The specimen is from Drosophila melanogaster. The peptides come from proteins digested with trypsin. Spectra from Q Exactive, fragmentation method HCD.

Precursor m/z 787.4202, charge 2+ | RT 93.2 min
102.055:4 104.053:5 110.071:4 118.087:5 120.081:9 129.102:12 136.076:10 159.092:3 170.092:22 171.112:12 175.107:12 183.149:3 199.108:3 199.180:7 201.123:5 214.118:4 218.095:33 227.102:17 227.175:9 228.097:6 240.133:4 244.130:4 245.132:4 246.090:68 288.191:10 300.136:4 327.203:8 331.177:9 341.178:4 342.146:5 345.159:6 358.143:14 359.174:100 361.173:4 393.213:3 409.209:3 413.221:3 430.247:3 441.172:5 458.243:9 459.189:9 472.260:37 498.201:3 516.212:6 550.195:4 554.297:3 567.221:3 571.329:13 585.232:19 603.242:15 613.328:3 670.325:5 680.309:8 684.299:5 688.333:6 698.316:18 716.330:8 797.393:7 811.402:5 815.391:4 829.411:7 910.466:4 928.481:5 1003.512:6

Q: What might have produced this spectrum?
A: NMIIVPEMTGSIIGV
Confidence in the match: very high, 99%
Alternatives: none

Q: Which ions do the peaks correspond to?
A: 102.055 is immonium E, 104.053 is immonium M, 118.087 is y1, 171.112 is int IG, 175.107 is y2, 199.108 is int PE-CO, 199.180 is int II-CO, 201.123 is int SI, 218.095 is a2, 227.102 is int PE, 227.175 is int II, 245.132 is int MI, 246.090 is b2, 288.191 is y3, 331.177 is a3, 342.146 is b3-NH3, 358.143 is int PEM, 359.174 is b3, 459.189 is int PEMT, 472.260 is b4, 516.212 is int PEMTG, 554.297 is b5-NH3, 571.329 is b5, 603.242 is int PEMTGS, 910.466 is b8-H2O, 928.481 is b8, 1003.512 is y10

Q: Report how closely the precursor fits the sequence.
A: From the calculated m/z, 787.4200, an error of +0.2 ppm follows.

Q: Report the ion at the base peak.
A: The peak at m/z 359.174 is assigned to b3, which represents the first 3 residues (NMI), charge 1+.